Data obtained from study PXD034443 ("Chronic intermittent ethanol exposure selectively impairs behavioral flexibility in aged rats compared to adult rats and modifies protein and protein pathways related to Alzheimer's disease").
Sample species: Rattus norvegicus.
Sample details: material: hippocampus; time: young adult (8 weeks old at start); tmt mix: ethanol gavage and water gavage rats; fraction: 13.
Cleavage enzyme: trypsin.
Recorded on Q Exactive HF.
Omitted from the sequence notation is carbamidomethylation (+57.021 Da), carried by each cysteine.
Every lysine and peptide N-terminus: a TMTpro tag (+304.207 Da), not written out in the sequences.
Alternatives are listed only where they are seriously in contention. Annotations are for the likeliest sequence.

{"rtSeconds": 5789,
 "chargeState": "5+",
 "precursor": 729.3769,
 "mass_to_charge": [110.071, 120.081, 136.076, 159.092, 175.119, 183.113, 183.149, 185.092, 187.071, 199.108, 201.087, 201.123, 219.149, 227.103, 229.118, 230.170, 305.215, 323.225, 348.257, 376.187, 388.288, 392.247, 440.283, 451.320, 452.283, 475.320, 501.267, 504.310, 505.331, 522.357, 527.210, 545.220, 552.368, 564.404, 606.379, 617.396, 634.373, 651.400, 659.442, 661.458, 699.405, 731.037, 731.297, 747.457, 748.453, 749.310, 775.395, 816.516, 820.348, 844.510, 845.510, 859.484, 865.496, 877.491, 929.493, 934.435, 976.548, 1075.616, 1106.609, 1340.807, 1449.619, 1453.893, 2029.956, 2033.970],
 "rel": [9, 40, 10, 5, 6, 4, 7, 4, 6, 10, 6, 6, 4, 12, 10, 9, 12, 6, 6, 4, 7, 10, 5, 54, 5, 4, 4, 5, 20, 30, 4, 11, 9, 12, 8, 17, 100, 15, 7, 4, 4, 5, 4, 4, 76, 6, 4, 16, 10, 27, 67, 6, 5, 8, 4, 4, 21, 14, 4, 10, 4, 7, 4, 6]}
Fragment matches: y1 +K (451.320), y2 +A (522.357), y3 +E (651.400), y4 +P (748.453), y5 +E (877.491), b1 +S (392.247), b2 +L (505.331), b3 +E (634.373), b5 +PL (844.510), y5-H2O (859.484), a3 (606.379), a5 (816.516), internal PS (185.092), internal GE (187.071), internal EP-CO (199.108), internal EA (201.087), internal VE-CO (201.123), internal EP (227.103), internal VE (229.118), internal EFV (376.187), internal PSSGTD (545.220), Imm-F (120.081), cleaved tag (305.215)
Putative IDs:
* SLEPLPSSGTDFGALGEEAEFVEVEPEAK [probable, 90%]
Formula: C150[13C]14H254N32[15N]4O56
Theoretical neutral mass: 3641.8485 Da
Bond coverage: 9 of 28
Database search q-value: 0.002
Protein match: Sorting and assembly machinery component 50 homolog (Samm50, Q6AXV4)
Position in protein: 8-36
Observed mass: 3641.848 Da
Residues whose order the peaks leave open: P4-L5, P6-V24